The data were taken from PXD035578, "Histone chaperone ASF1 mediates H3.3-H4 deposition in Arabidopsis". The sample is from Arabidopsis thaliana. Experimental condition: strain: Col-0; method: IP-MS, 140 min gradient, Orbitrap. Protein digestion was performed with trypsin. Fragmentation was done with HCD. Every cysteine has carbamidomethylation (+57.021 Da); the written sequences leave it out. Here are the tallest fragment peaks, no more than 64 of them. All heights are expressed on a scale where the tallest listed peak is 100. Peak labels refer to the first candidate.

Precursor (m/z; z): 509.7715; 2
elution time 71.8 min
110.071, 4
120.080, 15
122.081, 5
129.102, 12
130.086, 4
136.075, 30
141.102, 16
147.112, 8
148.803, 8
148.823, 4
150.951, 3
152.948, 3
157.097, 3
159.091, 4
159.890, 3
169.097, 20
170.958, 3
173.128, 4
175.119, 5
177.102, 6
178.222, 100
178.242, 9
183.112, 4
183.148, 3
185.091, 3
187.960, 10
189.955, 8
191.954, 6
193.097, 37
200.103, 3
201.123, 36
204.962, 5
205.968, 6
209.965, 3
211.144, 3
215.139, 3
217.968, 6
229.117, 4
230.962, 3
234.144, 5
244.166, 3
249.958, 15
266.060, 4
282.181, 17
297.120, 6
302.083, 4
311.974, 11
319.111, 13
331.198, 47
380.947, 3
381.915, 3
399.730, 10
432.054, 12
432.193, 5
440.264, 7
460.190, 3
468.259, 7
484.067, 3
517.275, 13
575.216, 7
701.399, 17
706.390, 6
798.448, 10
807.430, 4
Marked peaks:
ion	m/z
y1 +K	147.112
y2 +S	234.144
y3 +P	331.198
y4 +W	517.275
y6 +AL	701.399
y7 +P	798.448
y7^2+	399.730
y1-H2O	129.102
y1-NH3	130.086
a2	193.097
internal PAL	282.181
internal PALW	468.259
imm Y	136.075
imm W	159.091
ID: GYPALWPSK
ID confidence: 99%
Modifications: none
Chemical formula: C50H71N11O12
Mass error: +0.1 ppm
Explained intensity: 34%
Observed mass: 1017.528 Da
Residues the ladder does not order: G1-Y2, A4-L5